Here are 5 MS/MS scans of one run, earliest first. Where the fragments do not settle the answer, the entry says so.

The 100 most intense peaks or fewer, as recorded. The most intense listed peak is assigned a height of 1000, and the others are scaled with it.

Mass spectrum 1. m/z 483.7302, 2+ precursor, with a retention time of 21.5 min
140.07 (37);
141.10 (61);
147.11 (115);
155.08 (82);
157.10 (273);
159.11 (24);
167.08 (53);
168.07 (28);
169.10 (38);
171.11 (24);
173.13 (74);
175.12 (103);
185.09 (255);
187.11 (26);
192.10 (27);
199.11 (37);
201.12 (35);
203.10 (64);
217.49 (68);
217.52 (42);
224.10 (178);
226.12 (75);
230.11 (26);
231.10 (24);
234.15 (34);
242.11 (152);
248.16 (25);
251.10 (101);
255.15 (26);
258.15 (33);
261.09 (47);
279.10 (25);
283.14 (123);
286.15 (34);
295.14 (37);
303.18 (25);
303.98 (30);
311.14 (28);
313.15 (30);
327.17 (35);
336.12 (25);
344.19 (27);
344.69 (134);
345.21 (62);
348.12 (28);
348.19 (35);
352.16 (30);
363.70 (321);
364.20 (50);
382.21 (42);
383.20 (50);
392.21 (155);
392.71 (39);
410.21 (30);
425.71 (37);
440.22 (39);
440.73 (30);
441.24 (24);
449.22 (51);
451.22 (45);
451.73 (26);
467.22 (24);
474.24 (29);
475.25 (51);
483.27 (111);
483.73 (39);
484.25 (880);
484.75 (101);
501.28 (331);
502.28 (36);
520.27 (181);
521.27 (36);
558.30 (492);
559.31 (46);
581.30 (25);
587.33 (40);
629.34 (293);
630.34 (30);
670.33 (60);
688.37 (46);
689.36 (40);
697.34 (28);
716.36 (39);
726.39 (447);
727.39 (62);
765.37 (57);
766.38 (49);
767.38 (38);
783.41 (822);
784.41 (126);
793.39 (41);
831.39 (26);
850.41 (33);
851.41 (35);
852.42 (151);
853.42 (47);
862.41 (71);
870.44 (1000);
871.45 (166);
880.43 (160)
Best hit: DYS[-18.0106]VTANSK (30%); else D[-18.0106]YSVTANSK (5%)
Measured neutral mass: 965.446 Da
Ion assignments, taking the likeliest candidate: 147.11 (y1) | 234.15 (y2) | 348.19 (y3) | 520.27 (y5) | 688.37 (y7) | 344.69 (y7++) | 279.10 (b2) | 348.12 (b3) | 261.09 (b2-H2O) | 251.10 (a2)

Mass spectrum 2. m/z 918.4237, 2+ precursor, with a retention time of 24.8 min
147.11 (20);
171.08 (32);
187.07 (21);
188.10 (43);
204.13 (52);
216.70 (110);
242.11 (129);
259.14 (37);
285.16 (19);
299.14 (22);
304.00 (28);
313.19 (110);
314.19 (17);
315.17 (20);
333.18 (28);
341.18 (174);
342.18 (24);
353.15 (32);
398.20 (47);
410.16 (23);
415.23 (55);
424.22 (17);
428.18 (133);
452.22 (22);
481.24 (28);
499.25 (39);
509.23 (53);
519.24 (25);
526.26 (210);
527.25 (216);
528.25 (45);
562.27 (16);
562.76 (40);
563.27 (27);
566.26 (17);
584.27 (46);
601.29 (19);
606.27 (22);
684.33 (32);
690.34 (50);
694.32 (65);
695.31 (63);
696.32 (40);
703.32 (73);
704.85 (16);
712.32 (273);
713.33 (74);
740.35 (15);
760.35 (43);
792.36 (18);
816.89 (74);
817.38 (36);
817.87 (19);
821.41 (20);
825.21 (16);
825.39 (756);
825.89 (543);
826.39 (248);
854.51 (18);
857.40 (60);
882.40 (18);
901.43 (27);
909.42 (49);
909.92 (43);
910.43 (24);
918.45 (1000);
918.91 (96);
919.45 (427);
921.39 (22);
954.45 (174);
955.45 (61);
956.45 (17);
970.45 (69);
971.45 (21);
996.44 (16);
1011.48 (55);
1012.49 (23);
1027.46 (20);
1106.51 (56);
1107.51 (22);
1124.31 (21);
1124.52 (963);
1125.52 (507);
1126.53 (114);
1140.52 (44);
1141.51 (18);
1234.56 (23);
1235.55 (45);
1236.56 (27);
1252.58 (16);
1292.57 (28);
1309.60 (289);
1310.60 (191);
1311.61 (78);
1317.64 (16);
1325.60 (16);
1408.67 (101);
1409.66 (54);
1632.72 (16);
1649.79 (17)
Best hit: GEP[+15.9949]GAVGQP[+15.9949]GPPGPSGEEGK (70%)
Measured neutral mass: 1834.833 Da
Ion assignments: 147.11 (y1) | 204.13 (y2) | 333.18 (y3) | 519.24 (y5) | 606.27 (y6) | 703.32 (y7) | 760.35 (y8) | 857.40 (y9) | 954.45 (y10) | 1011.48 (y11) | 1124.52 (y12) | 562.76 (y12++) | 1252.58 (y13) | 1309.60 (y14) | 1408.67 (y15) | 704.85 (y15++) | 740.35 (y16++) | 1649.79 (y18) | 825.39 (y18++) | 187.07 (b2) | 428.18 (b5) | 527.25 (b6) | 584.27 (b7) | 712.32 (b8) | 882.40 (b10) | 1632.72 (b18) | 315.17 (y3-H2O) | 1106.51 (y12-H2O) | 1234.56 (y13-H2O) | 1235.55 (y13-NH3) | 1292.57 (y14-NH3) | 696.32 (y15-NH3++) | 816.89 (y18-NH3++) | 410.16 (b5-H2O) | 509.23 (b6-H2O) | 566.26 (b7-H2O) | 694.32 (b8-H2O) | 695.31 (b8-NH3) | 499.25 (a6) | 684.33 (a8) | 909.42 (parent-H2O++) | 171.08 (internal P[+15.9949]G) | 242.11 (internal QP[+15.9949]) | 285.16 (internal VGQ) | 299.14 (internal GQP[+15.9949]) | 341.18 (internal P[+15.9949]GAV) | 398.20 (internal VGQP[+15.9949]) | 526.26 (internal P[+15.9949]GAVGQ) | 342.18 (internal P[+15.9949]GAV isotope) | 528.25 (b6 isotope) | 563.27 (y12++ isotope) | 713.33 (b8 isotope) | 817.38 (y18-NH3++ isotope) | 825.89 (y18++ isotope) | 826.39 (y18++ 2nd isotope) | 909.92 (parent-H2O++ isotope) | 910.43 (parent-H2O++ 2nd isotope) | 955.45 (y10 isotope) | 956.45 (y10 2nd isotope) | 1012.49 (y11 isotope) | 1107.51 (y12-H2O isotope) | 1125.52 (y12 isotope) | 1126.53 (y12 2nd isotope) | 1236.56 (y13-NH3 isotope) | 1310.60 (y14 isotope) | 1311.61 (y14 2nd isotope)

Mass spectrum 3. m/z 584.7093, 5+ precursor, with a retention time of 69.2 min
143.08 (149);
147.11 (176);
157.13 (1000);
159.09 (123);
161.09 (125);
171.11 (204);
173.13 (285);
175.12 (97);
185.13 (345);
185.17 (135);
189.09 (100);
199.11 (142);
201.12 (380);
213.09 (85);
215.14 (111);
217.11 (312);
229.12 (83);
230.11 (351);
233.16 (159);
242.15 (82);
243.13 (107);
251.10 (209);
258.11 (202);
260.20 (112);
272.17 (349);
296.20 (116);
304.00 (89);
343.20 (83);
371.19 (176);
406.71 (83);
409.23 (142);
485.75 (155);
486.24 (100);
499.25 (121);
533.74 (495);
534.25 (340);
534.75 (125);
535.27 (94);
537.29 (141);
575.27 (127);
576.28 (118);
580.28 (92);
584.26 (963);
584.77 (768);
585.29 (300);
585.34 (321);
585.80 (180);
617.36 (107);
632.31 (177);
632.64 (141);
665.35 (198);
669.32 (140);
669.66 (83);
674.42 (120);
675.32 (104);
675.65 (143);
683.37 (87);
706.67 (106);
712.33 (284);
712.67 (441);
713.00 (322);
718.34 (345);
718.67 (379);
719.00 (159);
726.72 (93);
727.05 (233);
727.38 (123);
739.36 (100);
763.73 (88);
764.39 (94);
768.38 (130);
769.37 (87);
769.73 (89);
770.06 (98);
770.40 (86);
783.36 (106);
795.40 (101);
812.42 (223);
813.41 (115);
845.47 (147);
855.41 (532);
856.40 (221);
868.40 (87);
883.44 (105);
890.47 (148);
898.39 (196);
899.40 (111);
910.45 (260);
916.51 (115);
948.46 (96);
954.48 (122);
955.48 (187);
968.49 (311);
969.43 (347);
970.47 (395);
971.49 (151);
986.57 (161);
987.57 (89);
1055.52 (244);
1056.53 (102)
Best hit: AADLQLEMTQEPHKKPDPSQPLLFGK selected as M+1 (85%)
Modified residues: none; Measured neutral mass: 2918.510 Da (M+1 peak)
Ion assignments: 147.11 (y1) | 674.42 (y6) | 986.57 (y9) | 726.72 (y19+++) | 769.73 (y20+++) | 143.08 (b2) | 258.11 (b3) | 371.19 (b4) | 499.25 (b5) | 230.11 (a3) | 343.20 (a4) | 727.05 (y19+++ isotope) | 727.38 (y19+++ 2nd isotope) | 770.06 (y20+++ isotope) | 770.40 (y20+++ 2nd isotope) | 987.57 (y9 isotope)

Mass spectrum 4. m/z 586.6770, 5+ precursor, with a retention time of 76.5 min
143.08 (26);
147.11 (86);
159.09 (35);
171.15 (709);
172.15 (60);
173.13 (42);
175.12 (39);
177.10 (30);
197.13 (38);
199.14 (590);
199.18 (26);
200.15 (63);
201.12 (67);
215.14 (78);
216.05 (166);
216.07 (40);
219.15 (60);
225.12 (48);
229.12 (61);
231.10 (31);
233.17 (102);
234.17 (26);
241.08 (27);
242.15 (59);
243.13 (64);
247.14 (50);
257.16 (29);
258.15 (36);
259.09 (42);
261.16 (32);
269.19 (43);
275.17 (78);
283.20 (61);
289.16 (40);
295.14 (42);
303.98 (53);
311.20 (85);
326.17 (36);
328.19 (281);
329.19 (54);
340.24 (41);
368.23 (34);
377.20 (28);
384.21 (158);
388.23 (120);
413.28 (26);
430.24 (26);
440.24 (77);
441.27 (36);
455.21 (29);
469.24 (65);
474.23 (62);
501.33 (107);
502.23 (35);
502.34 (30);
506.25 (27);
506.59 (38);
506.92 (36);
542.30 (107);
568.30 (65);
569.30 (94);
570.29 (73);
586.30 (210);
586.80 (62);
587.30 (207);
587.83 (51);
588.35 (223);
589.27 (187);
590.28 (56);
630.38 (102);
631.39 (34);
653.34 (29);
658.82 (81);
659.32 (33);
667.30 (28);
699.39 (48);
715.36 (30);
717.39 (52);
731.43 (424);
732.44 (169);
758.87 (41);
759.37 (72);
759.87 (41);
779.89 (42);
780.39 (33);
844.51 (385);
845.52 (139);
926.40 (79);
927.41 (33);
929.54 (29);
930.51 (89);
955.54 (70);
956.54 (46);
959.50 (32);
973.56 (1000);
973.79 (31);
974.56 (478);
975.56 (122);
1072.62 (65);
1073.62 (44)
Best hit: not identified
Measured neutral mass: 2928.349 Da

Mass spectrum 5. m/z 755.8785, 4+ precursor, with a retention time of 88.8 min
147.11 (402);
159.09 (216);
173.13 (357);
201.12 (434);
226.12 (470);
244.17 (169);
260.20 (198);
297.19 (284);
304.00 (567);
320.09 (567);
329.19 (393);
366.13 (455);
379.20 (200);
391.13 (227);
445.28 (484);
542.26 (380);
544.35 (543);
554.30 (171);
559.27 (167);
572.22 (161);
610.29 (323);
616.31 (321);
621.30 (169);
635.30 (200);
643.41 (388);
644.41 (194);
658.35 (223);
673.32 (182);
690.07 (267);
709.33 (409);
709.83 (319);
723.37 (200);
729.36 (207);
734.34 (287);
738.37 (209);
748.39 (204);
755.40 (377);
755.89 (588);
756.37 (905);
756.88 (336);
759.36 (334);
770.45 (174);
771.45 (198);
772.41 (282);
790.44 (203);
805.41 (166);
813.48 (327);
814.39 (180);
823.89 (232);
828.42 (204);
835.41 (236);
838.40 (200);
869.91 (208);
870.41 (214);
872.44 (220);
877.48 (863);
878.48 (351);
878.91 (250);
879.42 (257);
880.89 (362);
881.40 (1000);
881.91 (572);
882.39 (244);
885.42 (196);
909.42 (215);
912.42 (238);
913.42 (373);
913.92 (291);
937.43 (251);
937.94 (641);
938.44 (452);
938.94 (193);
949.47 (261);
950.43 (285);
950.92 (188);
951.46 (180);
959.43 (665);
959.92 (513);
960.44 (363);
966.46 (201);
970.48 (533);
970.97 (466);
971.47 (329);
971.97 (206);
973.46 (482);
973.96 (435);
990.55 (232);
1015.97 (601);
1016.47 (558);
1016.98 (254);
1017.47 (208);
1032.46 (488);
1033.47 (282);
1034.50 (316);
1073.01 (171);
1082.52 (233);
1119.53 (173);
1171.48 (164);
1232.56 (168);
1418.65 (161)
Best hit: IQHSITAQDHQPTPDSC[+57.0215]IISM[+15.9949]VVGQLK selected as M+1 (40%); else IQHSITAQDHQ[+0.9840]PTPDSC[+57.0215]IISM[+15.9949]VVGQLK (20%); else IQHSITAQ[+0.9840]DHQPTPDSC[+57.0215]IISM[+15.9949]VVGQLK (20%)
Measured neutral mass: 3019.485 Da (M+1 peak)
Ion assignments, taking the likeliest candidate: 147.11 (y1) | 260.20 (y2) | 445.28 (y4) | 544.35 (y5) | 643.41 (y6) | 790.44 (y7) | 877.48 (y8) | 990.55 (y9) | 814.39 (y22+++) | 379.20 (b3) | 729.36 (b13++) | 835.41 (b15++) | 878.91 (b16++) | 813.48 (y8-CH4SO) | 872.44 (y16-NH3++) | 621.30 (b11-H2O++) | 869.91 (b16-H2O++) | 950.43 (b17-NH3++) | 644.41 (y6 isotope) | 870.41 (b16-H2O++ isotope) | 879.42 (b16++ isotope) | 950.92 (b17-NH3++ isotope)

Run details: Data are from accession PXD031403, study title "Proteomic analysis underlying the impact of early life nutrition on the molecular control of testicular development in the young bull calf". The sample was sourced from Bos taurus. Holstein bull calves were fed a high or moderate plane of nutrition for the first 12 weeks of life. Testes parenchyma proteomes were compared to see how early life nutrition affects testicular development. The digest was prepared with trypsin. Instrument: Q Exactive; fragmentation: HCD.